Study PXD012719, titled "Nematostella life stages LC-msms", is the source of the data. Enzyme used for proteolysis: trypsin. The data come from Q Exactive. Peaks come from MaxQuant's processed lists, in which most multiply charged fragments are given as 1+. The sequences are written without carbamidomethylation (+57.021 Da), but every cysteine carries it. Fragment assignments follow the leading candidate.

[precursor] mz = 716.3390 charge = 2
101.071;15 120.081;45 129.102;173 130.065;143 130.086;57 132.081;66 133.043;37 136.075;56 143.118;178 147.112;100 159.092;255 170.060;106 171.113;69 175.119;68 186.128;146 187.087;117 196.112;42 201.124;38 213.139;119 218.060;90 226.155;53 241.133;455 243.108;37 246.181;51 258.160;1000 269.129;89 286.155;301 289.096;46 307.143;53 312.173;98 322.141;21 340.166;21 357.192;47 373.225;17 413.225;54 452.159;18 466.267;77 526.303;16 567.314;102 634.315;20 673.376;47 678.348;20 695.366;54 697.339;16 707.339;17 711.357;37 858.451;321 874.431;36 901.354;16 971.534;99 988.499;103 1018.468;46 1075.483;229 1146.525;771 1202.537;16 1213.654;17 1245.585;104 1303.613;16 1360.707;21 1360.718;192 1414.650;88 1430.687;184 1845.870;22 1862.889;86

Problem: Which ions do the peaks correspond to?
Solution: 101.07 imm(Q); 129.10 y1-H2O; 130.09 y1-NH3; 133.04 imm(C(cam)); 136.08 imm(Y); 143.12 int(VA-CO); 147.11 y1; 159.09 imm(W); 171.11 int(VA); 218.06 int(GC); 246.18 y2; 258.16 a2; 286.16 b2; 289.10 int(AGC); 322.14 int(TGY); 357.19 b3; 452.16 int(CYQ); 466.27 y4; 567.31 y5; 678.35 y6-NH3; 695.37 y6; 707.34 prec-H2O 2+; 1018.47 y8; 1075.48 y9; 1146.53 y10; 1245.59 y11

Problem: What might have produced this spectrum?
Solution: WVAGCYQTGYVK (almost certain, 99%)

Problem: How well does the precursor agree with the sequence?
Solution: A theoretical m/z of 716.3399 puts the error at -1.3 ppm.